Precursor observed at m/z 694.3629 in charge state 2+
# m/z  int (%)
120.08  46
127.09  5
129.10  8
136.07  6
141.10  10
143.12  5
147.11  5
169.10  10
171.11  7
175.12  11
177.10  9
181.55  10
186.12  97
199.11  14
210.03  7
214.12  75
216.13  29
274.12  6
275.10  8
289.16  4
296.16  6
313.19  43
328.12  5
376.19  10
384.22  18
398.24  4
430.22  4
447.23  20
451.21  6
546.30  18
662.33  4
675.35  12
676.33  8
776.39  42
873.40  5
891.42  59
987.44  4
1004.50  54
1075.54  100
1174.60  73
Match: NVVALDTEVASNR
Probability: 99%
Mass error: +0.7 ppm
Backbone bonds with an ion: 11 of 12
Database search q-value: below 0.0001
Protein: Low-density lipoprotein receptor (LDLR, P01130)
Location: 428-440
Species: Homo sapiens
Observed mass: 1386.711 Da
Residues the ladder does not order: N1-V2
Assigned peaks:
175.12  y1
289.16  y2
376.19  y3
447.23  y4
546.30  y5
675.35  y6
776.39  y7
891.42  y8
1004.50  y9
1075.54  y10
1174.60  y11
214.12  b2
313.19  b3
384.22  b4
873.40  y8-H2O
296.16  b3-NH3
186.12  a2
143.12  internal-VA-CO
171.11  internal-VA

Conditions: The sample material stems from Homo sapiens. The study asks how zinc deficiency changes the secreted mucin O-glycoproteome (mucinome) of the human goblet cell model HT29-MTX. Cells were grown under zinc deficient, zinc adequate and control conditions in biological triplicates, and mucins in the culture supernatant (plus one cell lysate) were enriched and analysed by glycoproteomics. The peptides result from digestion with trypsin. The mass spectrometer used was Orbitrap Eclipse, with HCD as the fragmentation method.